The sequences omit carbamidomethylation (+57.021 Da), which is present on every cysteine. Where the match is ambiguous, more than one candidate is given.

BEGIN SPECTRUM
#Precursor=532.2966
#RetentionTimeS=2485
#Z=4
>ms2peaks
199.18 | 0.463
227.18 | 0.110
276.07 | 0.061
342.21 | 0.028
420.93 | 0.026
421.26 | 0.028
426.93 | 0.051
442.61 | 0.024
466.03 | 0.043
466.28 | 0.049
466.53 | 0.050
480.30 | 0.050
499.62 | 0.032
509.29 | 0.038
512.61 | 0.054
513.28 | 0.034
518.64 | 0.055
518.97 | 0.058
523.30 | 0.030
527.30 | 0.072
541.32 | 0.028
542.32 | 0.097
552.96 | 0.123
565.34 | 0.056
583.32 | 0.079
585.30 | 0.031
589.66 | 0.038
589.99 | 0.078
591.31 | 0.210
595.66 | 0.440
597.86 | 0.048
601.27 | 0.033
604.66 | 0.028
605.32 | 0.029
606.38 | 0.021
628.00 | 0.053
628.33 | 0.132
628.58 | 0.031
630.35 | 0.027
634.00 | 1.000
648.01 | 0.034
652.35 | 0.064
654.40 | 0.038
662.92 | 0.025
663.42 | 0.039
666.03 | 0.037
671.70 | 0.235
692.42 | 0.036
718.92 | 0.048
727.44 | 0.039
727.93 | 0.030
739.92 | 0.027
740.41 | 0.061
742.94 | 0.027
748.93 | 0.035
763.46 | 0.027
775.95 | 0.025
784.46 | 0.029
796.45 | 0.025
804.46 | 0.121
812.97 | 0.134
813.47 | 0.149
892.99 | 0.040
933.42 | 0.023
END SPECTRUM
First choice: LLDCGNELLQQRNIRRK - 99%
PTMs: only the fixed ones | Mass error: +1.6 ppm | Intensity explained: 61% | Bond coverage: 8 of 16 | Measured neutral mass: 2125.157 Da
Fragment matches:
199.18  a2
227.18  b2
276.07  int(DC)
342.21  b3
523.30  y12+++
541.32  y8-NH3++
542.32  y13+++
595.66  y14+++
597.86  y9-NH3++
606.38  y9++
634.00  y15+++
654.40  y10-NH3++
662.92  y10++
663.42  y10++ iso1
671.70  y16+++
718.92  y11-NH3++
727.44  y11++
775.95  y12-NH3++
784.46  y12++
804.46  y13-NH3++
812.97  y13++
813.47  y13++ iso1
892.99  y14++

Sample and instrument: Source organism: Homo sapiens. Sample conditions: strain: U2OS; treatment: hydroxyurea; time: 2 h; extract: His10-SUMO-2 conjugate purification (denaturing). Protease: trypsin. How were the ions fragmented? By HCD.